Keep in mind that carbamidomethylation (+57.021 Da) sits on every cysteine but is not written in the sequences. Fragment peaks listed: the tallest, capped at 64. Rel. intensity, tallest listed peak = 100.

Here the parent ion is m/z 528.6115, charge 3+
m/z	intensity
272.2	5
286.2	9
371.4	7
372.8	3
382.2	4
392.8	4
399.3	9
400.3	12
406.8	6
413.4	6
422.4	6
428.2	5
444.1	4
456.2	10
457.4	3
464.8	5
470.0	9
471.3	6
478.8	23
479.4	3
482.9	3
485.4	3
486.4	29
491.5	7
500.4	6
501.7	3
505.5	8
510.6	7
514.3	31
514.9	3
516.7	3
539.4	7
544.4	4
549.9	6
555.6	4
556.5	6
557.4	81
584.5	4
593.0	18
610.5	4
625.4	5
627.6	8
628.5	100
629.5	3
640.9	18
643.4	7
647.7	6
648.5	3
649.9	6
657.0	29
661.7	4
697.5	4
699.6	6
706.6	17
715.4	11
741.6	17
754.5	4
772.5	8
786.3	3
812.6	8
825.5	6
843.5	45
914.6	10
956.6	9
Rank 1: GDVQGSVEALAASLMK[Label:13C(6)15N(2)]
Confidence: 99%
Other contenders: nothing close
Error: +0.7 ppm | Share of listed intensity explained: 75% | Bonds covered: 12 of 15 | From protein: Translation initiation factor IF-2 (infB, A6QGG8) | Protein's organism: Staphylococcus aureus
Labelled peaks: 272.2 -> b3; 286.2 -> y2; 399.3 -> y3; 400.3 -> b4; 406.8 -> y8++; 470.0 -> b10-H2O++; 478.8 -> b10++; 486.4 -> y4; 514.3 -> b11++; 539.4 -> y5-H2O; 544.4 -> b6; 549.9 -> b12++; 557.4 -> y5; 593.0 -> y12++; 628.5 -> y6; 629.5 -> y6 13C; 640.9 -> b14-H2O++; 643.4 -> b7; 649.9 -> b14++; 657.0 -> y13++; 706.6 -> y14++ or b15-H2O++; 715.4 -> b15++; 741.6 -> y7; 772.5 -> b8; 812.6 -> y8; 825.5 -> b9-H2O; 843.5 -> b9; 956.6 -> b10

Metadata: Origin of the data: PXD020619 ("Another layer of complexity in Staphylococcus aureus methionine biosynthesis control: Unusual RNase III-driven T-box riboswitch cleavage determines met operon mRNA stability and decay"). The sample is from Staphylococcus aureus subsp. aureus str. Newman. Proteins were proteolysed with trypsin. Fragmentation was carried out by CID. Fragment masses are of low resolution, good to about 0.5 m/z.